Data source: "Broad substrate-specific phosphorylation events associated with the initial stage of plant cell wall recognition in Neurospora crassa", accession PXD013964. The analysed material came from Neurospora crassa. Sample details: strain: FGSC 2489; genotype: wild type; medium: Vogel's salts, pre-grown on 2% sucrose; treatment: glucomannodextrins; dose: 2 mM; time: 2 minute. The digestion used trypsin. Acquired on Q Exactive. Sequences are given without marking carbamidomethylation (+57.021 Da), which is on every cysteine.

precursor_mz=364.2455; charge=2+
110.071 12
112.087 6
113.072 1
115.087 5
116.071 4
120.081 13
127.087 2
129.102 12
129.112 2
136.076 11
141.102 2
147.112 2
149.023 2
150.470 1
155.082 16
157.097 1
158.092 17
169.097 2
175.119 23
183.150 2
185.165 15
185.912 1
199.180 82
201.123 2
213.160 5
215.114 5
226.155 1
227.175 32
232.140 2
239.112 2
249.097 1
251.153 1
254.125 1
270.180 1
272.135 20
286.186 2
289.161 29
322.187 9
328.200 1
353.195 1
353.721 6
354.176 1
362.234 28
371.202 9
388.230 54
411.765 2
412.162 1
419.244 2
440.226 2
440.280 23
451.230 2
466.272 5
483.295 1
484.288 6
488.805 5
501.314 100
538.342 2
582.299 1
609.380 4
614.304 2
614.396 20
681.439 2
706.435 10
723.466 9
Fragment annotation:
- 175.119: y_1 +R
- 232.140: y_2 +G
- 289.161: y_3 +G
- 388.230: y_4 +V
- 501.314: y_5 +L
- 614.396: y_6 +L
- 227.175: b_2 +LL
- 158.092: y_1-NH3
- 215.114: y_2-NH3
- 272.135: y_3-NH3
- 371.202: y_4-NH3
- 484.288: y_5-NH3
- 199.180: a_2
- 129.102: internal VG-CO
- 157.097: internal VG
- 185.165: internal LV-CO
- 213.160: internal LV
- 270.180: internal LVG
- 112.087: imm R-NH3
- 129.112: imm R
Match: LLLVGGR
Match confidence: fair
Runners-up: LIIVGGR [speculative]
The I/L forms fit the peaks equally well.
Measured neutral mass: 726.476 Da